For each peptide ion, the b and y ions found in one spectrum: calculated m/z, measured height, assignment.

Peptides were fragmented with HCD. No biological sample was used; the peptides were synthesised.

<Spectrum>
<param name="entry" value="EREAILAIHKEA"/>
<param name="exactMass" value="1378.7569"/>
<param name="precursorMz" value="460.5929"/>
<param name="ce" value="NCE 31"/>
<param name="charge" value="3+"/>
<mass>242.629 243.619 299.171 300.161 334.690 347.193 356.703 391.232 392.222 415.194 484.251 486.231 517.293 597.336 599.315 645.862 668.373 712.399 781.457 783.436 896.520</mass>
<relInt>1200 300 1300 200 1100 2300 300 1100 200 600 4900 6001 200 2100 10000 500 2900 2800 1000 2600 500</relInt>
<ann>"y(4)^2+" "b(4)^2+" "y(5)^2+" "b(5)^2+" "y(6)^2+" "y(3)" "b(6)^2+" "y(7)^2+" "b(7)^2+" "b(3)" "y(4)" "b(4)" "b(9)^2+" "y(5)" "b(5)" "b(11)^2+" "y(6)" "b(6)" "y(7)" "b(7)" "b(8)"</ann>
</Spectrum>

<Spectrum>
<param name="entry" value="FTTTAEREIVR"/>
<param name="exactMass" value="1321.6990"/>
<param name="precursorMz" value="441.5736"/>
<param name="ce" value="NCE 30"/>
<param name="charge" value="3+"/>
<mass>175.119 249.123 274.187 336.711 387.271 401.233 436.751 487.275 525.267 537.799 588.323</mass>
<relInt>1300 700 100 400 200 200 700 1801 1300 10000 6299</relInt>
<ann>"y(1)" "b(2)" "y(2)" "y(5)^2+" "y(3)" "y(6)^2+" "y(7)^2+" "y(8)^2+" "b(9)^2+" "y(9)^2+" "y(10)^2+"</ann>
</Spectrum>

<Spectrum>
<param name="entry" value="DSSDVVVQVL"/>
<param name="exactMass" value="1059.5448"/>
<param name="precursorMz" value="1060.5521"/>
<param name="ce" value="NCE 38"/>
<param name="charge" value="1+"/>
<mass>132.102 203.066 231.170 290.098 359.229 405.125 504.194 603.262 702.330</mass>
<relInt>800 4700 400 2500 100 10000 6802 2200 300</relInt>
<ann>"y(1)" "b(2)" "y(2)" "b(3)" "y(3)" "b(4)" "b(5)" "b(6)" "b(7)"</ann>
</Spectrum>

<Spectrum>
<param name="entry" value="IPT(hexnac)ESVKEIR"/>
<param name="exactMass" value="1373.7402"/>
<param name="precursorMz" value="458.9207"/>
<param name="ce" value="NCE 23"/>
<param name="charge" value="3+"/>
<mass>175.119 211.144 288.203 366.224 417.246 430.745 545.341 582.809 631.335 644.409 731.441 860.484</mass>
<relInt>600 1700 5098 400 700 600 1000 600 10000 400 1300 800</relInt>
<ann>"y(1)" "b(2)" "y(2)" "y(6)^2+" "y(3)" "y(7)^2+" "y(4)" "y(8)^2+" "y(9)^2+" "y(5)" "y(6)" "y(7)"</ann>
</Spectrum>

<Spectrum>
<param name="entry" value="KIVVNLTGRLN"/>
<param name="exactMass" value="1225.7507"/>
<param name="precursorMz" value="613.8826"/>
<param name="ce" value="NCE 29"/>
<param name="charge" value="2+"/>
<mass>133.061 242.186 341.255 440.323 459.267 491.314 547.856 560.315 667.450 673.399 787.442 886.510 985.579 1098.663</mass>
<relInt>1765 3530 2941 2353 1765 1177 1765 3530 588 2353 7649 7061 10000 2941</relInt>
<ann>"y(1)" "b(2)" "b(3)" "b(4)" "y(4)" "b(9)^2+" "b(10)^2+" "y(5)" "b(6)" "y(6)" "y(7)" "y(8)" "y(9)" "y(10)"</ann>
</Spectrum>

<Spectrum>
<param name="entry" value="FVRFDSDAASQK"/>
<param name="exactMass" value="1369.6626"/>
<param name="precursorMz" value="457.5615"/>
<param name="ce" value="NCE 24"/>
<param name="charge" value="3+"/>
<mass>147.113 217.124 247.144 252.642 275.171 310.156 333.174 353.672 362.203 376.690 403.245 433.241 434.203 469.722 504.278 550.314 562.770 612.304 619.305 665.341 706.337 752.373 821.364 867.400 938.437 1009.474 1096.506</mass>
<relInt>900 600 1400 1200 500 500 1899 300 5801 1200 700 10000 4800 1801 7202 400 8599 6201 3201 2900 1300 2200 200 6401 2000 200 100</relInt>
<ann>"y(1)" "y(4)^2+" "b(2)" "y(5)^2+" "y(2)" "y(6)^2+" "b(5)^2+" "y(7)^2+" "y(3)" "b(6)^2+" "b(3)" "y(4)" "b(7)^2+" "b(8)^2+" "y(5)" "b(4)" "y(10)^2+" "y(11)^2+" "y(6)" "b(5)" "y(7)" "b(6)" "y(8)" "b(7)" "b(8)" "b(9)" "b(10)"</ann>
</Spectrum>